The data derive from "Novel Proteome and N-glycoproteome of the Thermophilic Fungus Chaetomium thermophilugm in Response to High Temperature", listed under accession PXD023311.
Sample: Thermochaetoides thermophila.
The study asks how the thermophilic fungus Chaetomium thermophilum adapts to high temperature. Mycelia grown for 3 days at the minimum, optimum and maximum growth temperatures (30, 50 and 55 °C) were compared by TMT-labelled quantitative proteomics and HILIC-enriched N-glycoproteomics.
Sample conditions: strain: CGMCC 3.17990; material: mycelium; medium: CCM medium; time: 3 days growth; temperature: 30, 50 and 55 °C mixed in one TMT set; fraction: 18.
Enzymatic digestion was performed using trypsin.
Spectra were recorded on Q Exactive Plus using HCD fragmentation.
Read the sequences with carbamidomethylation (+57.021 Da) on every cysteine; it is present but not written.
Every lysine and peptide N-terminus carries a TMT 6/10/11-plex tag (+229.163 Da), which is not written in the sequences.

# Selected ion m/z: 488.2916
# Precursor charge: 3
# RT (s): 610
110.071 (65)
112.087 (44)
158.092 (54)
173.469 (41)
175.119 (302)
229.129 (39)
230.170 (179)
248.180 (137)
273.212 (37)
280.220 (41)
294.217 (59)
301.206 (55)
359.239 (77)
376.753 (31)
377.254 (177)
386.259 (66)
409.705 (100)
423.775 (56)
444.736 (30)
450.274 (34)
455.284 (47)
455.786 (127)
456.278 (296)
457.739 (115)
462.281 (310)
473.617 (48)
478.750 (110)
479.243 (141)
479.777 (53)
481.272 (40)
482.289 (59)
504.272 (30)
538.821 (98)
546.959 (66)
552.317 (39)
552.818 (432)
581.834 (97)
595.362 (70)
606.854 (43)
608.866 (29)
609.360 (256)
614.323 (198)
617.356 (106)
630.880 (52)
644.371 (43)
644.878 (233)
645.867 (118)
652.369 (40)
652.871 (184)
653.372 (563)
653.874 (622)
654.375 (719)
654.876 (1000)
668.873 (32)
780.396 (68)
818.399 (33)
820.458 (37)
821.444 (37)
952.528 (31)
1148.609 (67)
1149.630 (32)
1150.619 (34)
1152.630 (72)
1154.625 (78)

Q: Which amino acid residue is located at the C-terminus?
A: The residue is arginine (R).

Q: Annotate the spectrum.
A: 175.119 = y1 +R; 359.239 = y3 +LA; 581.834 = y8^2; 301.206 = b1 +A; 423.775 = b4^2 +STK; 552.818 = b6^2 +EE; 609.360 = b7^2 +L; 644.878 = b8^2 +A; 158.092 = y1-NH3; 229.129 = y2-NH3; 273.212 = a1; 482.289 = precursor-H2O^3; 112.087 = imm. R-NH3; 230.170 = cleaved tag

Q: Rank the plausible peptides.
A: ASTKEELAR
Posterior probability: 95%

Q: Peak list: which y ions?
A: y1, y3 and y8.

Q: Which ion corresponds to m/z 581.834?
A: The signal at m/z 581.834 is annotated y8^2: the last 8 residues (STKEELAR), charge 2+.

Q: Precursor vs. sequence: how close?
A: Calculated m/z: 488.2925; error: -1.9 ppm.

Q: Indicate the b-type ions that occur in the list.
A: b1, b4, b6, b7 and b8.